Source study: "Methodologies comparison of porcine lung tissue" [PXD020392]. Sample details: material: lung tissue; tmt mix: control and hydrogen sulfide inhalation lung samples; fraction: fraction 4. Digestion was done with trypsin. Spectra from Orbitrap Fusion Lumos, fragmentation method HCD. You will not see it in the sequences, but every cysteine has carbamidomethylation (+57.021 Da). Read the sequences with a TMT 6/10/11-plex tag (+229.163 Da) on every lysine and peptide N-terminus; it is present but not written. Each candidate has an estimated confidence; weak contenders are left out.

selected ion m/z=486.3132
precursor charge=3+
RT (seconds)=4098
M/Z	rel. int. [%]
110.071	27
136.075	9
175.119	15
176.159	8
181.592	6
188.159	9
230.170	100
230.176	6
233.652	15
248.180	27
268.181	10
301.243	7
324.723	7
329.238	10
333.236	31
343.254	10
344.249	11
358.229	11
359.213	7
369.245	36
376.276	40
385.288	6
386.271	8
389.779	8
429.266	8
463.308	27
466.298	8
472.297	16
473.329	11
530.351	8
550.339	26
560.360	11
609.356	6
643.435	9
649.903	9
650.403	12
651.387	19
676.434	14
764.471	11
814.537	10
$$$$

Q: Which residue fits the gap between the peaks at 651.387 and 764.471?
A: A residue mass of 113.084, that of leucine or isoleucine (L/I), matches the observed gap of 113.084.

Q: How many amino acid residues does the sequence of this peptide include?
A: 9 amino acid residues.

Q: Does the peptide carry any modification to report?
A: No modifications to list.

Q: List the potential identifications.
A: RPPILTSSK (0.99)

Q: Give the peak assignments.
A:
  230.17 tag ion
  233.65 b2-NH3^2+
  376.28 y1
  386.27 b1
  463.31 y2
  466.30 b2-NH3
  550.34 y3
  609.36 internal-PPILTS
  651.39 y4
  676.43 b4-NH3
  764.47 y5